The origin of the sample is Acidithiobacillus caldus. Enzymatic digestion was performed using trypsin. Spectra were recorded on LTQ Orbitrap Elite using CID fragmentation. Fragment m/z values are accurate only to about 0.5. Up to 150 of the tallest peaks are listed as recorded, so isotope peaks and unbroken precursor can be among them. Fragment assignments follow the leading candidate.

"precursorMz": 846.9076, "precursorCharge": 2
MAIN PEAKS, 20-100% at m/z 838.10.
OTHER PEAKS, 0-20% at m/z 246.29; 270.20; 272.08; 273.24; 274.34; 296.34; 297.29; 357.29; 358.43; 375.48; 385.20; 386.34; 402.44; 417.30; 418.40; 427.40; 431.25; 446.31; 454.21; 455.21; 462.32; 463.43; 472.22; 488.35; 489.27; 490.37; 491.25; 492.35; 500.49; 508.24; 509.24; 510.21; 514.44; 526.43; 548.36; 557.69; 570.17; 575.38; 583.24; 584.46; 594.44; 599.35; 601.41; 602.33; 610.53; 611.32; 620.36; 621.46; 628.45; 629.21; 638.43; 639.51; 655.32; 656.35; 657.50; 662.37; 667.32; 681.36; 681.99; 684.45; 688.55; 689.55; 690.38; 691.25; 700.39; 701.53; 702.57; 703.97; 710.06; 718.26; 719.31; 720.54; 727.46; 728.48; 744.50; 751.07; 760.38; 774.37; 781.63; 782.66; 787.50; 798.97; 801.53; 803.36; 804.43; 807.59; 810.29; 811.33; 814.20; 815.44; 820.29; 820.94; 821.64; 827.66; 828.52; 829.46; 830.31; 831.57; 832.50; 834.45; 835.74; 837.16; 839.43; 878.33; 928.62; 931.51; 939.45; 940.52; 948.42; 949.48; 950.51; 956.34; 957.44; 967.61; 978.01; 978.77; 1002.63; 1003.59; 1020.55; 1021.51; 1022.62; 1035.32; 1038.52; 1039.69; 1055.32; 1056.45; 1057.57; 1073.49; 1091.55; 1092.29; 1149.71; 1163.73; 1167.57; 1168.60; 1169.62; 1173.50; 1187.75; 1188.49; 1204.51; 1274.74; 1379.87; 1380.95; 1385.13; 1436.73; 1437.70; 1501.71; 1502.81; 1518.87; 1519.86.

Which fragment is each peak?
y3-NH3 at 385.20 | y3-NH3 isotope at 386.34 | y4-NH3 at 472.22 | y4 at 489.27 | y4 isotope at 490.37 | b5-H2O at 508.24 | b5-NH3 at 509.24 | b5-NH3 isotope at 510.21 | y5 at 620.36 | y5 isotope at 621.46 | b6-NH3 at 656.35 | b6-NH3 isotope at 657.50 | y12^2 at 690.38 | y6 at 719.31 | precursor-H2O^2 at 838.10 | y8 at 949.48 | y8 isotope at 950.51 | y9 at 1020.55 | y9 isotope at 1021.51 | b10-NH3 at 1056.45 | b10-NH3 isotope at 1057.57 | y10 at 1167.57 | y10 isotope at 1168.60 | y13 at 1436.73 | y13 isotope at 1437.70 | b14-NH3 at 1501.71 | b14-NH3 isotope at 1502.81

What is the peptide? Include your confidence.
1. QQGPDFATEVMSQVR (0.99)

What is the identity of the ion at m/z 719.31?
m/z 719.31 represents y6, namely the last 6 residues (VMSQVR), charge 1+.

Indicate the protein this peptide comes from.
Elongation factor Ts (tsf, A0A1E7YJL2), residues 276 to 290.

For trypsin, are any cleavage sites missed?
No missed cleavages.